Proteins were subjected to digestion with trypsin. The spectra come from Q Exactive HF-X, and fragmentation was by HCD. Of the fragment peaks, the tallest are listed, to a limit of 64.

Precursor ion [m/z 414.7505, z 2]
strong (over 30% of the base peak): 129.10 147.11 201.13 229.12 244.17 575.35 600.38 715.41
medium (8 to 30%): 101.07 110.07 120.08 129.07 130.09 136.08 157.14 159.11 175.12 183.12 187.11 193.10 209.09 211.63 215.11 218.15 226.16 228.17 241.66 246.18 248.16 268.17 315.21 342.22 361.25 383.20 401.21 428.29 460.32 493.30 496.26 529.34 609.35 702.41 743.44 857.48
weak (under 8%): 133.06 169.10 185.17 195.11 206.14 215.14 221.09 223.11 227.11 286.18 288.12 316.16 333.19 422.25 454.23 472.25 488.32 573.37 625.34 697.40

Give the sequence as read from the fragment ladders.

The 2+ precursor at m/z 414.7505 corresponds to a neutral mass of 827.486 Da.

With water plus a proton (19.018) as the starting point, the y ladder from the C-terminus reads:
y1 147.11: +128.09 = K
y2 244.17: +97.06 = P
y3 315.21: +71.04 = A
y4 428.29: +113.08 = L/I
y5 529.34: +101.05 = T
y6 600.38: +71.04 = A
y7 715.41: +115.03 = D
MH+ - last y ion: 113.08 = L/I

Here is the b series, read from the N-terminus and starting from a proton (1.007):
b2 229.12: +228.11 = maybe D + L/I, or E + V, or M + P; order not shown
b4 401.21: +172.09 = maybe A + T; order not shown

This spectrum was matched to LDATLAPK, which has a computed mass of 827.475 Da. The steps do not tell L from I, so the letters chosen there are not shown by the ladders.

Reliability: firm, 99%
Fragment assignments:
147.11  y1+
244.17  y2+
315.21  y3+
428.29  y4+
529.34  y5+
600.38  y6+
715.41  y7+
229.12  b2+
401.21  b4+
129.10  y1-H2O+
130.09  y1-NH3+
226.16  y2-H2O+
697.40  y7-H2O+
383.20  b4-H2O+
201.13  a2+
169.10  internal AP
215.14  internal TL
268.17  internal ATL-H2O
286.18  internal ATL
288.12  internal DAT